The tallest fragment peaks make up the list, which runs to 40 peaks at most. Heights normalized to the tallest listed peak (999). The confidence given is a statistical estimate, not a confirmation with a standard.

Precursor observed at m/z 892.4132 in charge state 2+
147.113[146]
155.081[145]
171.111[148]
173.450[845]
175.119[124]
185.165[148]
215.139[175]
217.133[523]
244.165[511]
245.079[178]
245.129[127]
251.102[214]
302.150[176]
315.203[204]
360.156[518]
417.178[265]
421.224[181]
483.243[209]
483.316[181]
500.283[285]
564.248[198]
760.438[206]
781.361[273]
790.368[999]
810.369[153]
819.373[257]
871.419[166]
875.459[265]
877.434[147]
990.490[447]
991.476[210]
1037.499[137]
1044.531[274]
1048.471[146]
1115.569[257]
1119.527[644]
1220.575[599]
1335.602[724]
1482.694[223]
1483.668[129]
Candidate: FGPFDTEDDFLANAPK - firm
Elemental formula: C82H114N18O27; Calculated mass: 1782.8101 Da; Backbone bonds with an ion: 12 of 15; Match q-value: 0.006; Measured neutral mass: 1782.812 Da; Order not shown by the fragments: F1-G2, F10-L11, A12-N13
Fragment annotation: 147.113 [y1], 155.081 [int. GP], 217.133 [int. PF-CO], 244.165 [y2], 245.079 [int. ED], 245.129 [int. PF], 302.150 [b3], 315.203 [y3], 360.156 [int. PFD], 417.178 [int. GPFD], 500.283 [y5], 564.248 [b5], 760.438 [y7], 781.361 [y14-H2O^2], 790.368 [y14^2], 810.369 [y15-NH3^2], 875.459 [y8], 990.490 [y9], 1119.527 [y10], 1220.575 [y11], 1335.602 [y12], 1482.694 [y13]

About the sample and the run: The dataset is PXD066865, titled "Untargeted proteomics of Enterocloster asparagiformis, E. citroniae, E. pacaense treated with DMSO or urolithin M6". The sample: material: cell lysate; treatment: vehicle (DMSO); time: 4 h. Proteins were proteolysed with trypsin. The mass spectrometer was Orbitrap Fusion.